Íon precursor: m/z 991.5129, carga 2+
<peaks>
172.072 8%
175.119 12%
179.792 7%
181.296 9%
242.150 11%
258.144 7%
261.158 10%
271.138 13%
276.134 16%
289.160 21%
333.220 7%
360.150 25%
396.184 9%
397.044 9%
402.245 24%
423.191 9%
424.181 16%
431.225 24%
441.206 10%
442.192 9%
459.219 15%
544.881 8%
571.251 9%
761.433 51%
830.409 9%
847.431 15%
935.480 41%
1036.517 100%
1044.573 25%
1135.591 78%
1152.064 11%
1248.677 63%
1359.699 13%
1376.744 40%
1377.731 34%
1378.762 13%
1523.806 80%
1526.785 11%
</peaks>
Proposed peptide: STNGVFQLVTC[+71.0371]PYVINR (0.90)
Modified residues: propionamide on C11
Precursor mass error: +1.1 ppm
Bond coverage: 11 of 16
Protein's organism: Aquifex aeolicus
Observed mass: 1981.011 Da
Residues the ladder does not order: S1-G4, P12-V14
Peak identities: 1036.517 (y8), 1523.806 (y12), 1135.591 (y9), 1248.677 (y10), 761.433 (y6), 935.480 (y7), 1376.744 (y11), 360.150 (b4), 431.225 (a5), 402.245 (y3), 289.160 (y2), 276.134 (internal FQ), 459.219 (b5), 847.431 (b8), 271.138 (internal NGV), 1359.699 (y11-NH3), 175.119 (y1), 242.150 (internal QL), 441.206 (b5-H2O), 442.192 (b5-NH3), 830.409 (b8-NH3), 172.072 (internal NG)

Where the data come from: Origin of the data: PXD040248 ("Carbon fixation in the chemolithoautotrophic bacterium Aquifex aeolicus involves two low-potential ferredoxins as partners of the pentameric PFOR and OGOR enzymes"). Source species: Aquifex aeolicus. Recorded for this sample: strain: VF5; material: cells; medium: SME mineral medium with H2/CO2 and thiosulfate; time: late exponential phase; extract: soluble fraction. The enzyme used for digestion was trypsin. Setup: Q Exactive, HCD.